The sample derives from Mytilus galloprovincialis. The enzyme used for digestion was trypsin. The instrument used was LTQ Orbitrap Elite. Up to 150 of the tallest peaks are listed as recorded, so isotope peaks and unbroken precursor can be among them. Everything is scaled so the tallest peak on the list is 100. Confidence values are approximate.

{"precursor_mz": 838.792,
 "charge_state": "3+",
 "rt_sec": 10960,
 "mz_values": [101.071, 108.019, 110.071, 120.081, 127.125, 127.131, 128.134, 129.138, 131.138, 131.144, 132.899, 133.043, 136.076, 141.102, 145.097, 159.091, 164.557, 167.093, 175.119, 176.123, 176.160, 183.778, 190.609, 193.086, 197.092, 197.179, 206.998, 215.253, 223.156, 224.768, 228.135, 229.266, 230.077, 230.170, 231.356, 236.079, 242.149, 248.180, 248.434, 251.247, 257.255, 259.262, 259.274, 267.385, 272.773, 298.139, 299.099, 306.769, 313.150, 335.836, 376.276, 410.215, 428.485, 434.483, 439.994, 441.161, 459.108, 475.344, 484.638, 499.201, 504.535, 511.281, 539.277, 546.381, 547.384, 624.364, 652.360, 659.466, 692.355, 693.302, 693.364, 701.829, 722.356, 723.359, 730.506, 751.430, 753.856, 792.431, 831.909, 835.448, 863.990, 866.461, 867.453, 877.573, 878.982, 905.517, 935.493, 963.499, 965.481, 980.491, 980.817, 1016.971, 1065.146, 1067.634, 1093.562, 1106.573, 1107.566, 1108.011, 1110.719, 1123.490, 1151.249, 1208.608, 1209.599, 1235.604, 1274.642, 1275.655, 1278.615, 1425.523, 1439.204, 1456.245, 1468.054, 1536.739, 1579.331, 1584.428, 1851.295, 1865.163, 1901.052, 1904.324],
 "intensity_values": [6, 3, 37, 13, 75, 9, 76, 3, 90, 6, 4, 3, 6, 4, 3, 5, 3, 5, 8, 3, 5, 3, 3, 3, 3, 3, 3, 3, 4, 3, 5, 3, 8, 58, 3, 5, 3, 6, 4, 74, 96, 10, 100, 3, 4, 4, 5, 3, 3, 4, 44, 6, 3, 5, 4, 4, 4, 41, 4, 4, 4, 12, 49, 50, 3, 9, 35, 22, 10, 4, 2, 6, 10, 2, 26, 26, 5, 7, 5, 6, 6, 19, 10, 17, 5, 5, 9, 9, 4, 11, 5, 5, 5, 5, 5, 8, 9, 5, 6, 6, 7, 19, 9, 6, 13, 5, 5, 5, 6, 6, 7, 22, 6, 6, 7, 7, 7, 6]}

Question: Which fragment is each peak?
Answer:
110.07	immonium H
120.08	immonium F
127.13	reporter ion
127.13	reporter ion
128.13	reporter ion
129.14	reporter ion
131.14	reporter ion
131.14	reporter ion
230.17	whole tag
376.28	y1
475.34	y2
511.28	a3
539.28	b3
546.38	y3
547.38	y3 M+1
624.36	a4
652.36	b4
659.47	y4
730.51	y5
751.43	b5
753.86	b12-H2O++
866.46	b6
877.57	y6
980.49	b7
1208.61	b9

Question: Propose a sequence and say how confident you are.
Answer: [+229.1629]-N[+0.9840]GHLVDNLDNDSLFALAVK[+229.1629], confident, 98%

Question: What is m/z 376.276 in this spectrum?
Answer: The signal at m/z 376.276 corresponds to y1, namely the last residue (K), charge 1+.

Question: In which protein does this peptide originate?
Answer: Fascin (MGAL_10B027908, A0A8B6FU64), residues 200 to 218; number of other genes with the same peptide: 1.

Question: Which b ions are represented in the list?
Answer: b3, b4, b5, b6, b7 and b9.

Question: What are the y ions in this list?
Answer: y1, y2, y3, y4, y5 and y6.